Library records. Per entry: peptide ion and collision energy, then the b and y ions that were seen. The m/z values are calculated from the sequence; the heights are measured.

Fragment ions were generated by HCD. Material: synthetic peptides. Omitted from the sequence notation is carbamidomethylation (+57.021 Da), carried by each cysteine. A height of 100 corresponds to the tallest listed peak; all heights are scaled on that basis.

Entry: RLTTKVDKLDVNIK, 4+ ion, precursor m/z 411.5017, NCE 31
productMz=147.1128 relInt=100 label=y1
productMz=186.1237 relInt=7 label=b3^2
productMz=260.1969 relInt=30 label=y2
productMz=270.1924 relInt=27 label=b2
productMz=350.2292 relInt=14 label=b6^2
productMz=352.5573 relInt=13 label=b9^3
productMz=371.2401 relInt=27 label=b3
productMz=374.2398 relInt=23 label=y3
productMz=390.8995 relInt=16 label=b10^3
productMz=391.2397 relInt=15 label=y10^3
productMz=407.7427 relInt=17 label=b7^2
productMz=415.2607 relInt=25 label=y7^2
productMz=461.9367 relInt=8 label=b12^3
productMz=471.7902 relInt=50 label=b8^2
productMz=472.2878 relInt=52 label=b4
productMz=472.7742 relInt=28 label=y8^2
productMz=473.3082 relInt=30 label=y4
productMz=496.2995 relInt=6 label=y13^3
productMz=499.6313 relInt=8 label=b13^3
productMz=522.3084 relInt=41 label=y9^2
productMz=528.3322 relInt=14 label=b9^2
productMz=585.8457 relInt=20 label=b10^2
productMz=586.3559 relInt=26 label=y10^2
productMz=588.3351 relInt=64 label=y5
productMz=600.3828 relInt=23 label=b5
productMz=635.3799 relInt=17 label=b11^2
productMz=687.4036 relInt=6 label=y12^2
productMz=692.4014 relInt=32 label=b12^2
productMz=699.4512 relInt=9 label=b6
productMz=701.4192 relInt=24 label=y6
productMz=814.4781 relInt=11 label=b7
productMz=829.5142 relInt=8 label=y7
productMz=944.5411 relInt=10 label=y8

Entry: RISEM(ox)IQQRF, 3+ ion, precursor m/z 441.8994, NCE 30
productMz=166.0863 relInt=2 label=y1
productMz=243.6372 relInt=1 label=b4^2
productMz=270.1924 relInt=16 label=b2
productMz=289.6559 relInt=2 label=y4^2
productMz=317.1549 relInt=18 label=b5^2
productMz=322.1874 relInt=9 label=y2
productMz=346.1979 relInt=2 label=y5^2
productMz=357.2245 relInt=16 label=b3
productMz=450.2459 relInt=60 label=y3
productMz=486.2671 relInt=83 label=b4
productMz=578.3045 relInt=100 label=y4
productMz=633.3025 relInt=70 label=b5
productMz=691.3886 relInt=36 label=y5
productMz=746.3865 relInt=11 label=b6

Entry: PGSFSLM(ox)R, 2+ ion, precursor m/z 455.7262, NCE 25
productMz=155.0815 relInt=40 label=b2
productMz=175.1190 relInt=7 label=y1
productMz=242.1135 relInt=25 label=b3
productMz=322.1544 relInt=4 label=y2
productMz=378.6891 relInt=1 label=y6^2
productMz=389.1819 relInt=7 label=b4
productMz=435.2384 relInt=9 label=y3
productMz=476.2140 relInt=2 label=b5
productMz=522.2704 relInt=37 label=y4
productMz=589.2980 relInt=2 label=b6
productMz=669.3389 relInt=25 label=y5
productMz=736.3334 relInt=1 label=b7
productMz=756.3709 relInt=54 label=y6
productMz=813.3923 relInt=100 label=y7

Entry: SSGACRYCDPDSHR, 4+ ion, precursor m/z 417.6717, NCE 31
productMz=156.5926 relInt=8 label=y2^2
productMz=175.0713 relInt=25 label=b2
productMz=175.1190 relInt=28 label=y1
productMz=200.1086 relInt=19 label=y3^2
productMz=232.0928 relInt=2 label=b3
productMz=257.6221 relInt=2 label=y4^2
productMz=306.1484 relInt=81 label=y5^2
productMz=312.1779 relInt=12 label=y2
productMz=363.6619 relInt=3 label=y6^2
productMz=399.2099 relInt=72 label=y3
productMz=455.8523 relInt=2 label=y10^3
productMz=479.5313 relInt=3 label=y11^3
productMz=498.5385 relInt=3 label=y12^3
productMz=514.2368 relInt=55 label=y4
productMz=603.2595 relInt=9 label=y9^2
productMz=611.2896 relInt=100 label=y5
productMz=683.2748 relInt=41 label=y10^2
productMz=718.7933 relInt=11 label=y11^2
productMz=726.3165 relInt=8 label=y6
productMz=747.3041 relInt=8 label=y12^2
productMz=886.3472 relInt=4 label=y7
productMz=1049.4105 relInt=1 label=y8

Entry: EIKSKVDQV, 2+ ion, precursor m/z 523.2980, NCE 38
productMz=118.0863 relInt=28 label=y1
productMz=243.1339 relInt=12 label=b2
productMz=246.1448 relInt=21 label=y2
productMz=361.1718 relInt=12 label=y3
productMz=371.2289 relInt=4 label=b3
productMz=400.7292 relInt=14 label=b7^2
productMz=402.2347 relInt=22 label=y7^2
productMz=458.2609 relInt=9 label=b4
productMz=458.7767 relInt=4 label=y8^2
productMz=460.2402 relInt=6 label=y4
productMz=464.7585 relInt=29 label=b8^2
productMz=586.3559 relInt=6 label=b5
productMz=588.3351 relInt=25 label=y5
productMz=675.3672 relInt=88 label=y6
productMz=800.4512 relInt=11 label=b7
productMz=803.4622 relInt=100 label=y7
productMz=916.5462 relInt=4 label=y8
productMz=928.5098 relInt=5 label=b8

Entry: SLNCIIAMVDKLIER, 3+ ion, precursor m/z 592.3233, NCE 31
productMz=175.1190 relInt=12 label=y1
productMz=201.1234 relInt=33 label=b2
productMz=417.2456 relInt=6 label=y3
productMz=502.2839 relInt=7 label=y8^2
productMz=530.3297 relInt=13 label=y4
productMz=537.8024 relInt=31 label=y9^2
productMz=594.3445 relInt=70 label=y10^2
productMz=650.8865 relInt=35 label=y11^2
productMz=658.4246 relInt=8 label=y5
productMz=730.9018 relInt=39 label=y12^2
productMz=773.4516 relInt=29 label=y6
productMz=787.9233 relInt=100 label=y13^2
productMz=872.5200 relInt=19 label=y7
productMz=1003.5605 relInt=27 label=y8
productMz=1074.5975 relInt=50 label=y9
productMz=1187.6816 relInt=32 label=y10
productMz=1300.7657 relInt=5 label=y11

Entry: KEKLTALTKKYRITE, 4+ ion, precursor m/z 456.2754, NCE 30
productMz=148.0604 relInt=60 label=y1
productMz=249.1081 relInt=12 label=y2
productMz=258.1448 relInt=12 label=b2
productMz=381.2483 relInt=5 label=b10^3
productMz=384.5643 relInt=10 label=y9^3
productMz=386.2398 relInt=14 label=b3
productMz=405.2294 relInt=26 label=y6^2
productMz=408.2433 relInt=9 label=y10^3
productMz=441.9259 relInt=9 label=y11^3
productMz=469.2769 relInt=22 label=y7^2
productMz=487.6364 relInt=3 label=b12^3
productMz=499.3239 relInt=7 label=b4
productMz=518.2933 relInt=16 label=y4
productMz=519.8007 relInt=53 label=y8^2
productMz=522.3189 relInt=7 label=y13^3
productMz=565.3331 relInt=24 label=y14^3
productMz=576.3428 relInt=64 label=y9^2
productMz=611.8613 relInt=100 label=y10^2
productMz=662.3852 relInt=57 label=y11^2
productMz=681.3566 relInt=76 label=y5
productMz=718.9272 relInt=22 label=y12^2
productMz=784.4927 relInt=3 label=b7
productMz=809.4516 relInt=36 label=y6
productMz=937.5466 relInt=5 label=y7
productMz=1038.5942 relInt=3 label=y8

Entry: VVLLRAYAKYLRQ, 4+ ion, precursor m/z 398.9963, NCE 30
productMz=147.0764 relInt=4 label=y1
productMz=199.1441 relInt=11 label=b2
productMz=290.1661 relInt=6 label=y4^2
productMz=303.1775 relInt=11 label=y2
productMz=354.2136 relInt=12 label=y5^2
productMz=389.7321 relInt=5 label=y6^2
productMz=416.2616 relInt=43 label=y3
productMz=427.9191 relInt=6 label=y10^3
productMz=465.6137 relInt=70 label=y11^3
productMz=498.6365 relInt=43 label=y12^3
productMz=506.7823 relInt=1 label=y8^2
productMz=579.3250 relInt=100 label=y4
productMz=584.8329 relInt=7 label=y9^2
productMz=641.3749 relInt=51 label=y10^2
productMz=697.9170 relInt=43 label=y11^2
productMz=707.4199 relInt=18 label=y5
productMz=778.4570 relInt=7 label=y6
productMz=1012.5574 relInt=2 label=y8